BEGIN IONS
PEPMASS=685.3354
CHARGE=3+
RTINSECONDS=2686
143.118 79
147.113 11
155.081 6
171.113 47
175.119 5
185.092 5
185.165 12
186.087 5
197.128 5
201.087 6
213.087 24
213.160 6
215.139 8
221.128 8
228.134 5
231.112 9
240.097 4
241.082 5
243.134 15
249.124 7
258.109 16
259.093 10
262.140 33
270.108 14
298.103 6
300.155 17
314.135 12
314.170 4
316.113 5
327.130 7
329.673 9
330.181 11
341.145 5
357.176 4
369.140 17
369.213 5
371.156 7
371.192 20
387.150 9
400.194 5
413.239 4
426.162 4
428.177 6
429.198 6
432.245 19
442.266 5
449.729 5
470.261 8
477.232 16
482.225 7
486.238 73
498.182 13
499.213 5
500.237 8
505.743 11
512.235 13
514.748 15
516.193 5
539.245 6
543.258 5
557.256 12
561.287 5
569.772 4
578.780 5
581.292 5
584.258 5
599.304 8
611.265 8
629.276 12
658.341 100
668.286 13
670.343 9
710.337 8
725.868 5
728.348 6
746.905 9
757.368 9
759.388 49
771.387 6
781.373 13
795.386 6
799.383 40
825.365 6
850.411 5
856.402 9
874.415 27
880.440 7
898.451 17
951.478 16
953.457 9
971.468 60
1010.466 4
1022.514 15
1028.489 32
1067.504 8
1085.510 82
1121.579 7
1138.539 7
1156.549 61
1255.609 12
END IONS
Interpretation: GLEEGAELVAGGPDTPEGLDK
Reliability: almost certain, 98%
Could also be: nothing close
Elemental formula: C87H140N22O35
Monoisotopic mass: 2052.9851 Da
Precursor mass error: -0.4 ppm
Bonds covered: 16 of 20
Species: Cupriavidus necator
Measured neutral mass: 2052.984 Da
Order not shown by the fragments: G1-L2, G5-A6, E7-L8, G18-L19
Fragment assignments:
mz,ion
147.113,y1
262.140,y2
432.245,y4
561.287,y5
658.341,y6
329.673,y6^2
759.388,y7
874.415,y8
971.468,y9
486.238,y9^2
1028.489,y10
514.748,y10^2
1085.510,y11
543.258,y11^2
1156.549,y12
578.780,y12^2
1255.609,y13
171.113,b2
300.155,b3
429.198,b4
557.256,b6
799.383,b8
898.451,b9
371.192,y7-H2O^2
856.402,y8-H2O
953.457,y9-H2O
477.232,y9-H2O^2
505.743,y10-H2O^2
1067.504,y11-H2O
1138.539,y12-H2O
569.772,y12-H2O^2
539.245,b6-H2O
668.286,b7-H2O
781.373,b8-H2O
880.440,b9-H2O
951.478,b10-H2O
143.118,a2
771.387,a8
155.081,int GP
185.092,int PD-CO
185.165,int LV-CO
186.087,int AGG
201.087,int AE
213.087,int PD
213.160,int LV
215.139,int LE-CO
228.134,int VAG
240.097,int EGA-H2O
241.082,int EE-H2O
243.134,int LE
258.109,int EGA
259.093,int EE
270.108,int GPD
298.103,int EEG-H2O
314.135,int PDT
314.170,int AEL
316.113,int EEG
327.130,int GGPD
371.156,int GPDT
387.150,int EEGA
413.239,int AELV
512.235,int PEGLD

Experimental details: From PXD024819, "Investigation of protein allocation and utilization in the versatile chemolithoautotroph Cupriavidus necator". The sample originates from Cupriavidus necator H16. Recorded for this sample: strain: H16 (DSM 428); genome: GCA_000009285.2; material: whole cells; setting: chemostat steady state; medium: minimal medium, ammonium limitation (fructose carbon source); dilution rate: 0.20 per hour. The proteins underwent trypsin digestion. Instrument: Q Exactive HF (fragmentation by HCD).